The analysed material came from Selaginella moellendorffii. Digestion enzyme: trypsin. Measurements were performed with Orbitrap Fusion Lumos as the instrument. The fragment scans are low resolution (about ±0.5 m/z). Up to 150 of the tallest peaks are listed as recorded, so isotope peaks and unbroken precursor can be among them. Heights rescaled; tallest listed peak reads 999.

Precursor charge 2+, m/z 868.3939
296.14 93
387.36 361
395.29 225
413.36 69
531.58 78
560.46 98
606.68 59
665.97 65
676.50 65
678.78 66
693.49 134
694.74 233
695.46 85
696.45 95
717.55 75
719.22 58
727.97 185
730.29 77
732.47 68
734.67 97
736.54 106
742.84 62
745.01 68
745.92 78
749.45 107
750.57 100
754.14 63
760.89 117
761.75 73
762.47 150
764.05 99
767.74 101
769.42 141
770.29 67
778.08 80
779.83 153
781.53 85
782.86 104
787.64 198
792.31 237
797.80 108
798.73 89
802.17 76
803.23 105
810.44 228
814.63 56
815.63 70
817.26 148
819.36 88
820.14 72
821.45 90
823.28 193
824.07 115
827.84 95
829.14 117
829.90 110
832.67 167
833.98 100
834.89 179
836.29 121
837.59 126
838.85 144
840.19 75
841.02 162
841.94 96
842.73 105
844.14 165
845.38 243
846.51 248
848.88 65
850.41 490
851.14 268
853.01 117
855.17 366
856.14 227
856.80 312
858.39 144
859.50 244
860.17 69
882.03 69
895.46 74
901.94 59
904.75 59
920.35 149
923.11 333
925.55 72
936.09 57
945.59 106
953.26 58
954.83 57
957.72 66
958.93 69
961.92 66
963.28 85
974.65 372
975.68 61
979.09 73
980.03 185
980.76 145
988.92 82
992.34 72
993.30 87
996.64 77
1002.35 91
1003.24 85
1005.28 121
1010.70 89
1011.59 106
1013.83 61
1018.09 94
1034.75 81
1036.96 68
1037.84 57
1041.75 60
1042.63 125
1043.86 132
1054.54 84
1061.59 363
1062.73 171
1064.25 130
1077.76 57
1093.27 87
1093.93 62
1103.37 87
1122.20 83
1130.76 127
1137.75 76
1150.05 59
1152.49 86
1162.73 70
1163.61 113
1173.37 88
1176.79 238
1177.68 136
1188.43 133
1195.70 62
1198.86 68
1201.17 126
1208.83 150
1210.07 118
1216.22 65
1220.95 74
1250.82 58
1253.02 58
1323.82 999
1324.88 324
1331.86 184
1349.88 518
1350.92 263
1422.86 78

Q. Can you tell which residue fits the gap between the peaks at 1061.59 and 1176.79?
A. That is a gap of 115.20, so it matches aspartate (D) (residue mass 115.03).

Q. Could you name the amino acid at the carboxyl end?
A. Arginine, R.

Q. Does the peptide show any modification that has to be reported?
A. None to report.

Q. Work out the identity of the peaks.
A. 387.36 y3 +PDR, 974.65 y8, 1061.59 y9 +S, 531.58 y9++, 1176.79 y10 +D, 1323.82 y11 +F, 1422.86 y12 +V, 413.36 b4, 560.46 b5 +F, 1250.82 b11, 1349.88 b12 +V, 395.29 b4-H2O, 1331.86 b12-H2O, 762.47 b7 or y6, 975.68 y8 isotope, 1062.73 y9 isotope, 1177.68 y10 isotope, 1324.88 y11 isotope, 1350.92 b12 isotope

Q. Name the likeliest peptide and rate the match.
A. DPTVFDSPDEFVPDR, very strong

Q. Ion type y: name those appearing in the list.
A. y3, y8, y9, y10, y11 and y12.

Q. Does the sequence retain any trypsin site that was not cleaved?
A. No, none.

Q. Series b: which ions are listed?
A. b4, b5, b11 and b12.

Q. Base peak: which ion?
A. m/z: 1323.82 | Ion: y11 | Description: the last 11 residues (FDSPDEFVPDR), charge 1+